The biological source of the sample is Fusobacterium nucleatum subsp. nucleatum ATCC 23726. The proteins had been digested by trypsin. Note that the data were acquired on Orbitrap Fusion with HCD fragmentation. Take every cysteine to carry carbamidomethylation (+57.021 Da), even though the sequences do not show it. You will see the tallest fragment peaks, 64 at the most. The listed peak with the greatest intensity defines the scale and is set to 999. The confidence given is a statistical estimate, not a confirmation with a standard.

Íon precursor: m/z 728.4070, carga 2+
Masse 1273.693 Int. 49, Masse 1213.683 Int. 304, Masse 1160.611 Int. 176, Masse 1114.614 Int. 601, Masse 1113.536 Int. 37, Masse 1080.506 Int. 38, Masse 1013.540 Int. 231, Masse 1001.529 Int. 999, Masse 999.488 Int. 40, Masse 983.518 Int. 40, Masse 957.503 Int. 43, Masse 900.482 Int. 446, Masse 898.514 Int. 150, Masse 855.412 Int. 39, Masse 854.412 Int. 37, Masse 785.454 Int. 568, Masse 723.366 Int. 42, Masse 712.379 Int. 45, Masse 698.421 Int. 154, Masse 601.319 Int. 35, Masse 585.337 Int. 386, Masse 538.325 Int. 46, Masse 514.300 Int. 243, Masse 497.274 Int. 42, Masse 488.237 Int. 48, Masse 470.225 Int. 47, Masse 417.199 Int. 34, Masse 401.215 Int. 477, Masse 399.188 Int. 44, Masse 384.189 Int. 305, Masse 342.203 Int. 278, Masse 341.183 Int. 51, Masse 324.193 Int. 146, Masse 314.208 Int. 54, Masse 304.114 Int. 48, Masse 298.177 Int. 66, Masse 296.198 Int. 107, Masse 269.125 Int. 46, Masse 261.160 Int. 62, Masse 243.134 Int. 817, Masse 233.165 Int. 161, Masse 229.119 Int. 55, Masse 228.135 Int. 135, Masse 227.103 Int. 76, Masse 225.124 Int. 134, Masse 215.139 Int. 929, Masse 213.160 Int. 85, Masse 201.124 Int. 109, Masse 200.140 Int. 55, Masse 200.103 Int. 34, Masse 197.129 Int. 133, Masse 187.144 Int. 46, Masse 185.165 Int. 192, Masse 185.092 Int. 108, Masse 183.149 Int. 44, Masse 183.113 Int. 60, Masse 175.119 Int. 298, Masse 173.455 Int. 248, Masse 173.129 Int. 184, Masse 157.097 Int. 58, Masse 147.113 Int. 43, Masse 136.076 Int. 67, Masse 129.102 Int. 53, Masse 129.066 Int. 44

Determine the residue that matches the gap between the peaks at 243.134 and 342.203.
The match is valine (V): gap 99.069, residue mass 99.068.

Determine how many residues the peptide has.
13 residues.

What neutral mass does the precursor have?
Evaluating 2 × (m/z − 1.00728) gives 1454.799 Da.

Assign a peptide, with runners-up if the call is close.
1. EIVITDSIALPER: firm

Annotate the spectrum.
y1+ 175.119, y3+ 401.215, y4+ 514.300, y5+ 585.337, y6+ 698.421, y7+ 785.454, y8+ 900.482, y9+ 1001.529, y10+ 1114.614, y11+ 1213.683, b2+ 243.134, b3+ 342.203, y3-NH3+ 384.189, y4-NH3+ 497.274, y9-H2O+ 983.518, b2-H2O+ 225.124, b3-H2O+ 324.193, b5-H2O+ 538.325, a2+ 215.139, a3+ 314.208, internal-SI-CO 173.129, internal-SI-H2O 183.113, internal-IV-CO 185.165, internal-SI 201.124, internal-IV 213.160, internal-PE 227.103, internal-TDS 304.114, internal-ITDS 417.199

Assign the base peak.
The annotation at m/z 1001.529 is y9+, which stands for the last 9 residues (TDSIALPER), charge 1+.